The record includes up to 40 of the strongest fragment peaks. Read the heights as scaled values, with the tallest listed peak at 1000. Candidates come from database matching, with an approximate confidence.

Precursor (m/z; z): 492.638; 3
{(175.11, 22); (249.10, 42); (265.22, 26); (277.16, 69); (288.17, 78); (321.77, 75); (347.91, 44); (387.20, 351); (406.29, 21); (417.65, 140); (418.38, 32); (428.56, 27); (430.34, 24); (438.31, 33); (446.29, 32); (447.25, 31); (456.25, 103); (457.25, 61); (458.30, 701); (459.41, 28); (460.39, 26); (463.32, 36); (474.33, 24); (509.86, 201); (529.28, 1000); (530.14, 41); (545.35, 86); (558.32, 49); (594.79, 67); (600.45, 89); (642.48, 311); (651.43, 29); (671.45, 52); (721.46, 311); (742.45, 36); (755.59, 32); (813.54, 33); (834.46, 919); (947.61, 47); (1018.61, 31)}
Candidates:
* IYAPLYLIAAVLR | 99%
Modified residues: none; Share of listed intensity explained: 89%; Backbone bonds with an ion: 9 of 12; Measured neutral mass: 1474.892 Da; Stretches of unproven order: I1-Y2, A3-L5
Annotated peaks: 175.11 (y1) | 288.17 (y2) | 387.20 (y3) | 458.30 (y4) | 529.28 (y5) | 265.22 (y5 2+) | 642.48 (y6) | 321.77 (y6 2+) | 755.59 (y7) | 600.45 (y11 2+) | 277.16 (b2) | 558.32 (b5) | 721.46 (b6) | 834.46 (b7) | 417.65 (b7 2+) | 947.61 (b8) | 474.33 (b8 2+) | 1018.61 (b9) | 509.86 (b9 2+) | 545.35 (b10 2+) | 594.79 (b11 2+) | 651.43 (b12 2+) | 249.10 (a2) | 459.41 (y4 iso1) | 530.14 (y5 iso1)

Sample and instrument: The study's record names Mus musculus and Rattus norvegicus. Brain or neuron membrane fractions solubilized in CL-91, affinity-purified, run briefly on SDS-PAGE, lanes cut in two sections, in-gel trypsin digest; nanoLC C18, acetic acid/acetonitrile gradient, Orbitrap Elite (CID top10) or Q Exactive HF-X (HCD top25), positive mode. Sample conditions: material: brain membrane fraction; treatment: affinity purification with anti-NRX1A; method: Orbitrap Elite, CID top10. Digestion: trypsin. Fragment tolerance: 0.5 m/z.